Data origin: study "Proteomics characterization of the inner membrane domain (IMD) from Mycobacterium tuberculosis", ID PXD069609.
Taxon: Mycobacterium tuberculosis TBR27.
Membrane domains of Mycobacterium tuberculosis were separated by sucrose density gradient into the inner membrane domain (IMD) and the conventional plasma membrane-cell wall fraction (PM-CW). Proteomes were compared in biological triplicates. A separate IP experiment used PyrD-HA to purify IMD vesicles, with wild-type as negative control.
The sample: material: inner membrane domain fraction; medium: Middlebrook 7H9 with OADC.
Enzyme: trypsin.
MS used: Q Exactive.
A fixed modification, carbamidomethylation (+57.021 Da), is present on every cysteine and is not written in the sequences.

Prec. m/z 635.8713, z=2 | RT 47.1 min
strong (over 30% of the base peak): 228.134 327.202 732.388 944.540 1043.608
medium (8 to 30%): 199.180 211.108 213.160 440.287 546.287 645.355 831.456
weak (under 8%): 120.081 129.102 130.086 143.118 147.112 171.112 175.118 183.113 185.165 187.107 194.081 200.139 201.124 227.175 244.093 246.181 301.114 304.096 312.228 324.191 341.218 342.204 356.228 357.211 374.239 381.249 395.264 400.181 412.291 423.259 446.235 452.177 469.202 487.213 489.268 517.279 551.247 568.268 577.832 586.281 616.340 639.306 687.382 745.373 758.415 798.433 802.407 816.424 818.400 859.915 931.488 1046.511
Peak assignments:
147.112 y1+
246.181 y2+
374.239 y3+
489.268 y4+
546.287 y5+
645.355 y6+
732.388 y7+
831.456 y8+
944.540 y9+
1043.608 y10+
228.134 b2+
327.202 b3+
440.287 b4+
129.102 y1-H2O+
130.086 y1-NH3+
356.228 y3-H2O+
357.211 y3-NH3+
211.108 b2-NH3+
423.259 b4-NH3+
200.139 a2+
412.291 a4+
185.165 internal VL-CO
187.107 internal VS
213.160 internal VL
244.093 internal DQ
301.114 internal GDQ
312.228 internal VLV
341.218 internal QVL
400.181 internal VGDQ
Rank 1: VQVLVSVGDQVK, probability 99%
Formula: C56H99N15O18 | Explained intensity: 77% | Bonds covered: 10 of 11 | Protein match: Biotin-dependent 3-methylcrotonyl-coenzyme A carboxylase alpha1 subunit (accA1, P9WPQ3) | Location: 633-644 | Species: Mycobacterium tuberculosis | Observed mass: 1269.728 Da
Likely also present: LIDISNNLGDAK, 2+, precursor 636.84. Ions: b2+ 227.175, b3+ 342.204, y8+ 818.400, y9+ 931.488, y10+ 1046.511